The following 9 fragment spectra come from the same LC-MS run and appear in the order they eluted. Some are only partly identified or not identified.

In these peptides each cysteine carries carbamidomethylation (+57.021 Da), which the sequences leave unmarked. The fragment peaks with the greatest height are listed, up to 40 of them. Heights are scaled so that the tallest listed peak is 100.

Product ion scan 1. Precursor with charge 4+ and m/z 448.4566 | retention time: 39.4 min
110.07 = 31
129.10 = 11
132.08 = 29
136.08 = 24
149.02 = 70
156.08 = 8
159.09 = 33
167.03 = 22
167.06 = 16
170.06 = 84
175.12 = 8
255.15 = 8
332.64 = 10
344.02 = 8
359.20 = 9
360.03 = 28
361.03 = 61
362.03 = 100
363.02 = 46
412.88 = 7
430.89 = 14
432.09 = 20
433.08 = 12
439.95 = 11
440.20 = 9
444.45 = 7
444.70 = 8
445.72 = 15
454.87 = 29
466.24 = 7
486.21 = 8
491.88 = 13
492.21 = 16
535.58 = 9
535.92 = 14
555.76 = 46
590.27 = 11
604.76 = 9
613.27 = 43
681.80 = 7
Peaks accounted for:
110.07	imm. H
136.08	imm. Y
159.09	imm. W
175.12	y1
332.64	b5-17(2+)
359.20	y3
445.72	y7(2+)
454.87	y11(3+)
535.58	y13(3+)
535.92	y13(3+) M+1
555.76	y9(2+)
604.76	y10-17(2+)
613.27	y10(2+)
681.80	y11(2+)
Interpretation: WIEHN(+0.98)GYCQSRPSR - very high, 99%
Modified residues: deamidation on N5 | Formula: C76H111N25O24S | Monoisotopic mass: 1789.7955 Da | Bonds covered: 7 of 13 | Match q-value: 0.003 | Protein's organism: Mus musculus | Order not fixed by the main ion series: I2-E3, G6-Y7, C8-R11, P12-S13

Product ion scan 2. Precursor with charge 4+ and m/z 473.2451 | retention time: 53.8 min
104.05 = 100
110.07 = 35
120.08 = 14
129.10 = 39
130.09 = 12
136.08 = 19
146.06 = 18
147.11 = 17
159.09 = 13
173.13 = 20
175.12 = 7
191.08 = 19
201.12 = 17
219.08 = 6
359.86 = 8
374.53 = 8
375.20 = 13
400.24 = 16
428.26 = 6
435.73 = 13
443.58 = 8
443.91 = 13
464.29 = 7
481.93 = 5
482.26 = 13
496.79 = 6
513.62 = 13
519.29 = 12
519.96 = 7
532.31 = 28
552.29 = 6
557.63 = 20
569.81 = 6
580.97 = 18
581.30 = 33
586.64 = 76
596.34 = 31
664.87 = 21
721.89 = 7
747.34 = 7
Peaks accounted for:
104.05	imm. M
110.07	imm. H
173.13	internal-LS-28
175.12	y1
191.08	a2
201.12	internal-LS
219.08	b2
428.26	y7(2+)
443.58	y11(3+)
443.91	y11(3+) M+1
496.79	y8(2+)
519.29	y13(3+)
532.31	y9(2+)
557.63	y14(3+)
586.64	y15(3+)
596.34	y10(2+)
664.87	y11(2+)
721.89	y12(2+)
Interpretation: MSDLNHQAHNLLSRPR via the M+1 peak - very high, 99%
Modified residues: none | Formula: C78H129N29O24S | Monoisotopic mass: 1887.9486 Da | Bonds covered: 10 of 15 | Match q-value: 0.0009 | Protein's organism: Mus musculus | Order not fixed by the main ion series: N10-P15

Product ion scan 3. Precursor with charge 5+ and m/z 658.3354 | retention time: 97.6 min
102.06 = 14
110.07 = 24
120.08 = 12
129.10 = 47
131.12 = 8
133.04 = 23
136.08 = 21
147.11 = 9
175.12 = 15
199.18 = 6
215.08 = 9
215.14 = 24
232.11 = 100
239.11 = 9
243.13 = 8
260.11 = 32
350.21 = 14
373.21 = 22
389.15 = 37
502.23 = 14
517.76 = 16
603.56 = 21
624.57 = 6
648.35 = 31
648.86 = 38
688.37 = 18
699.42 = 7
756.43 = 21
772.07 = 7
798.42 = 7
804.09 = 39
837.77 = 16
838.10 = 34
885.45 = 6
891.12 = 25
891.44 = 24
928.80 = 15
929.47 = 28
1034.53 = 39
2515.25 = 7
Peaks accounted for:
102.06	imm. E
133.04	a1
136.08	imm. Y
175.12	y1
215.14	internal-EI-28
232.11	a2
243.13	internal-EI
260.11	b2
389.15	b3
502.23	b4
517.76	y8(2+)
688.37	y11(2+)
804.09	y21(3+)
837.77	y22(3+)
838.10	y22(3+) M+1
891.12	y23(3+)
928.80	y24(3+)
1034.53	y8
Interpretation: CVEILCTPPRVENGDGINVKPVYKENER via the M+2 peak - high, 85%; CVEILCTPPRVEN(+0.98)GDGINVKPVYKENER via the M+1 peak - very low, 5%
Modified residues: only the fixed ones | Formula: C140H229N41O46S2 | Monoisotopic mass: 3284.6282 Da | Bonds covered: 9 of 27 | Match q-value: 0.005 | Protein's organism: Mus musculus | Order not fixed by the main ion series: C1-V2, P8-I17, N18-K20, P21-E27

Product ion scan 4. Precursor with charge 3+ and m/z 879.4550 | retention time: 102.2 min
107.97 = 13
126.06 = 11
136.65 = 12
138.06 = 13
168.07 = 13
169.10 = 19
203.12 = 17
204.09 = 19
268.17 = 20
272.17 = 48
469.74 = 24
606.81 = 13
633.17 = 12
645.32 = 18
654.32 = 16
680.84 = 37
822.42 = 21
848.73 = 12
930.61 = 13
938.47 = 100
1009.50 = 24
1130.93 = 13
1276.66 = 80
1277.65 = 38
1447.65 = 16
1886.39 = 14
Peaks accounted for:
169.10	internal-PA
268.17	internal-PAV
469.74	y8(2+)
645.32	b12(2+)
654.32	b6
680.84	b13(2+)
822.42	b8
938.47	y8
1009.50	y9
1276.66	y12
Interpretation: SQTHSLPAPEIQAPAVAPPRPQTQD - high, 90%
Modified residues: none | Formula: C114H182N34O38 | Monoisotopic mass: 2635.3354 Da | Bonds covered: 6 of 24 | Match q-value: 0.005 | Protein's organism: Mus musculus | Peptide ends: one end was not made by the enzyme | Order not fixed by the main ion series: S1-L6, P7-A8, P9-Q12, P14-V16, P18-D25

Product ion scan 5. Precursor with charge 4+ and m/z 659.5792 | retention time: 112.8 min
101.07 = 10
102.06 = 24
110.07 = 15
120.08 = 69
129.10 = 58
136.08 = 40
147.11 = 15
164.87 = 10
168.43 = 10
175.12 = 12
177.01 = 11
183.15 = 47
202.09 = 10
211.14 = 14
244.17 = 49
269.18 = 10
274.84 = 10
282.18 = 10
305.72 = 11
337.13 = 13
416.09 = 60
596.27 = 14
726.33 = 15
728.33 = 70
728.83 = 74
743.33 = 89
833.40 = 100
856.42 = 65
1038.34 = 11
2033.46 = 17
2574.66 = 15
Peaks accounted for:
102.06	imm. E
110.07	imm. H
120.08	imm. F
129.10	y1-18
147.11	y1
183.15	internal-IP-28
211.14	internal-IP
244.17	y2
596.27	b5
728.33	y12(2+)
728.83	y12(2+) M+1
743.33	b6
833.40	b14(2+)
856.42	b7
Interpretation: THEDLFIIPIPNCDRNGNFHPK via the M+1 peak - high, 90%
Modified residues: only the fixed ones | Formula: C117H176N34O34S | Monoisotopic mass: 2633.2809 Da | Bonds covered: 7 of 21 | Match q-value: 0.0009 | Protein's organism: Mus musculus | Order not fixed by the main ion series: T1-L5, I8-I10, P11-D14, R15-H20

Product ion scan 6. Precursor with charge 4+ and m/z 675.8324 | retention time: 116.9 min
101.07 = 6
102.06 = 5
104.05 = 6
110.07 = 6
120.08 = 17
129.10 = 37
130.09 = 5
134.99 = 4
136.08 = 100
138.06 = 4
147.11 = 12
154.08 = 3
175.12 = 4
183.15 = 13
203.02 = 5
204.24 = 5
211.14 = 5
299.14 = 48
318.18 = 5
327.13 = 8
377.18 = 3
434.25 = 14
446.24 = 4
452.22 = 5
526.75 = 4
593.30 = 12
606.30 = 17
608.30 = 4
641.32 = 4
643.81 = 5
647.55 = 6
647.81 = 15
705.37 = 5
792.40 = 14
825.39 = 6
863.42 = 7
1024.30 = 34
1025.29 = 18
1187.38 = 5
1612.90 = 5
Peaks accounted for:
101.07	imm. Q
102.06	imm. E
104.05	imm. M
129.10	y1-18
130.09	y1-17
136.08	imm. Y
147.11	y1
183.15	a2
211.14	b2
434.25	y3
452.22	y8-17(2+)
606.30	y5
705.37	y6
792.40	y7
825.39	b8
Interpretation: LPEGTTPEKYLGAEYMQSVGN(+0.98)MRK - high, 90%
Modified residues: deamidation on N21 | Formula: C117H186N30O39S2 | Monoisotopic mass: 2699.2935 Da | Bonds covered: 7 of 23 | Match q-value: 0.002 | Protein's organism: Mus musculus | Order not fixed by the main ion series: L1-P2, E3-E8, K9-Q17, G20-N21, M22-R23

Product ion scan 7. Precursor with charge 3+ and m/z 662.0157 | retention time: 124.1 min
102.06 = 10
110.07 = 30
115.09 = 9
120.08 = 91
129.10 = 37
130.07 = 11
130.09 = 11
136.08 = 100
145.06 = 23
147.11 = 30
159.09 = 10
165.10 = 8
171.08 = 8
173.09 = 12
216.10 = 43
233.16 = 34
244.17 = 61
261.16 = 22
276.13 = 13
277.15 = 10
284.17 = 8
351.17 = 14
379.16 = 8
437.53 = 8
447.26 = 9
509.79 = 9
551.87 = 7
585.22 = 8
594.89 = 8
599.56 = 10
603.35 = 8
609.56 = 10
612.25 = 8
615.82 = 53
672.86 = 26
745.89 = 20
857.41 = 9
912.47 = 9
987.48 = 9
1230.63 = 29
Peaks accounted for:
102.06	imm. E
120.08	imm. F
129.10	y1-18
130.09	y1-17
136.08	imm. Y
145.06	b2
147.11	y1
216.10	b3
233.16	internal-LF-28
244.17	y2
261.16	internal-LF
277.15	internal-YL
351.17	a4
379.16	b4
509.79	y9(2+)
603.35	y5
615.82	y11(2+)
745.89	y13(2+)
1230.63	y11
Interpretation: SGAYLFLPDSEAKPYVPK via the M+2 peak - very high, 99%
Modified residues: none | Formula: C94H140N20O27 | Monoisotopic mass: 1981.0197 Da | Bonds covered: 9 of 17 | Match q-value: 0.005 | Protein's organism: Mus musculus | Order not fixed by the main ion series: S1-G2, F6-L7, P8-D9, S10-K13, P14-V16

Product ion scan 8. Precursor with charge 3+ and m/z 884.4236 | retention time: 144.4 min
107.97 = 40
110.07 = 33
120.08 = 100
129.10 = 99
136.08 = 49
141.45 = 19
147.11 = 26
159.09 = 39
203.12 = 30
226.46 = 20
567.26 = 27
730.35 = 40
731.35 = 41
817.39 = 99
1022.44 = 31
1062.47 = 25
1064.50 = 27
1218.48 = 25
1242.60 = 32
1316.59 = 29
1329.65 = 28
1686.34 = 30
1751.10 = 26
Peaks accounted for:
120.08	imm. F
159.09	imm. W
730.35	y6
817.39	y7
1022.44	b9
1242.60	y12
1329.65	y13
Interpretation: SEKEGDTQFWLSSGPALSGSWQPR via the M+1 peak - low, 60%

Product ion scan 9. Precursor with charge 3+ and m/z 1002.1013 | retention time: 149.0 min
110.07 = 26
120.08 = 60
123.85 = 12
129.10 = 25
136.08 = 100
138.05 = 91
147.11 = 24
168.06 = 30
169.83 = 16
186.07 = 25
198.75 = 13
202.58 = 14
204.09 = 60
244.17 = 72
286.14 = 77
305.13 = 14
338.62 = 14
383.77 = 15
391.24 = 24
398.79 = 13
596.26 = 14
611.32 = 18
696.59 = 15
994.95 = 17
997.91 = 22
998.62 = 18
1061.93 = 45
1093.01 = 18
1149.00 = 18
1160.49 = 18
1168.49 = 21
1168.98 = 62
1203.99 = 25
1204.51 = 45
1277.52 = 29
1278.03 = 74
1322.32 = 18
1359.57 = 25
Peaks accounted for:
120.08	imm. F
129.10	y1-18
136.08	imm. Y
147.11	y1
244.17	y2
286.14	b3
391.24	y3
1061.93	y17(2+)
1168.98	y19(2+)
1204.51	y20(2+)
1278.03	y21(2+)
1359.57	y22(2+)
Interpretation: GDLYFAN(+0.98)VEENDSRNDYCCFAAFPK via the M+1 peak - low, 55%; GDLYFANVEENDSRN(+0.98)DYCCFAAFPK via the M+1 peak - very low, 15%; GDLYFANVEENDSRNDYCCFAAFPK via the M+2 peak - very low, 10%; GDLYFANVEEN(+0.98)DSRNDYCCFAAFPK via the M+1 peak - very low, 10%
Protein's organism: Mus musculus

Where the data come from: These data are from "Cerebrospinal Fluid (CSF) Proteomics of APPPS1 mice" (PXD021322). Sample from Mus musculus. 5 µL CSF denatured in urea/thiourea, reduced with DTT, alkylated with IAA, digested with LysC and trypsin, desalted on C18 StageTips; label-free 270 min nanoLC on 50 cm PepMap C18, Q Exactive top-10 DDA, two technical replicates. Recorded for this sample: material: cerebrospinal fluid; time: adult. Peptides were produced with trypsin as the protease. MS2 spectra: HCD, acquired on Q Exactive.